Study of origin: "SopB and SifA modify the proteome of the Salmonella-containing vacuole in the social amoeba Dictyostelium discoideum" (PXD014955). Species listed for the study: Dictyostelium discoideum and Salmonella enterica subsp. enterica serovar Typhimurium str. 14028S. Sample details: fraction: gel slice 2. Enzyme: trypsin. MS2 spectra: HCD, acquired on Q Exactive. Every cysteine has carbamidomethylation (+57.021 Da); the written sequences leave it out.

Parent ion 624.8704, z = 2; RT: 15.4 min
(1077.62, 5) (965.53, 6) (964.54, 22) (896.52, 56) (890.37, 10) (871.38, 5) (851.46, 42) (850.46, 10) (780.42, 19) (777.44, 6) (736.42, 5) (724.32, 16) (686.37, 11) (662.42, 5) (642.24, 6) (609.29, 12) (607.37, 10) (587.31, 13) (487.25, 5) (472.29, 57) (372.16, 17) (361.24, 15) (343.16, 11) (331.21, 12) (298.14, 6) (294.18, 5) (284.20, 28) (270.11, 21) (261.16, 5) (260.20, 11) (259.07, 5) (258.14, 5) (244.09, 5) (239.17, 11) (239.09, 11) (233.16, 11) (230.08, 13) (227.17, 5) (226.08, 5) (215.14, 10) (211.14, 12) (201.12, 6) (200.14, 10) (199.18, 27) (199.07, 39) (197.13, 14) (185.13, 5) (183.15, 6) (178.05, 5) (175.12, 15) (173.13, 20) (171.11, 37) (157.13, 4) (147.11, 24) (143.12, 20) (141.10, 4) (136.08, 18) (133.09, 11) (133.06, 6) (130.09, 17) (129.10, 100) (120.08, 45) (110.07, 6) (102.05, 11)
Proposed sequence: VAIIATTANVFK with an M+1 precursor
Confidence: moderate, 80%
Neutral mass: 1247.726 Da (M+1 peak)
Ion assignments: 147.11 y1; 294.18 y2; 780.42 y7; 851.46 y8; 964.54 y9; 1077.62 y10; 171.11 b2; 284.20 b3; 129.10 y1-H2O; 130.09 y1-NH3; 143.12 a2; 120.08 F immonium
Another precursor seems to contribute: (pyro)-QLKPLVDPISR (2+, m/z 624.87): 175.12 y1; 472.29 y4; 587.31 y5; 662.42 b6; 896.52 y8